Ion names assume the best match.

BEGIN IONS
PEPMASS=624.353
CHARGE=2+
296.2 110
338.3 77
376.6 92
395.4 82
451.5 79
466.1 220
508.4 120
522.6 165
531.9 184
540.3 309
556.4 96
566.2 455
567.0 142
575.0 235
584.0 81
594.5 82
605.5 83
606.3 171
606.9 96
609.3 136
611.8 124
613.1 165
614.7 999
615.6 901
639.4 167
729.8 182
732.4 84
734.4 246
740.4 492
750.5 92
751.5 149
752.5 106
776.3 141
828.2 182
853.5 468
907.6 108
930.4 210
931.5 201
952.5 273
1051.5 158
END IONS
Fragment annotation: 540.3 y4, 639.4 y5, 740.4 y6, 853.5 y7, 952.5 y8, 575.0 y10++, 296.2 b3, 395.4 b4, 508.4 b5, 609.3 b6
Top candidate: VPVVITVYSDR (prob. 99%)
Modified residues: none; Formula: C57H94N14O17; Bond coverage: 6 of 10; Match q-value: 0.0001; Observed mass: 1246.691 Da

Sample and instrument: The protein sample was treated with trypsin for digestion. MS2 resolution: low (0.5 m/z tolerance).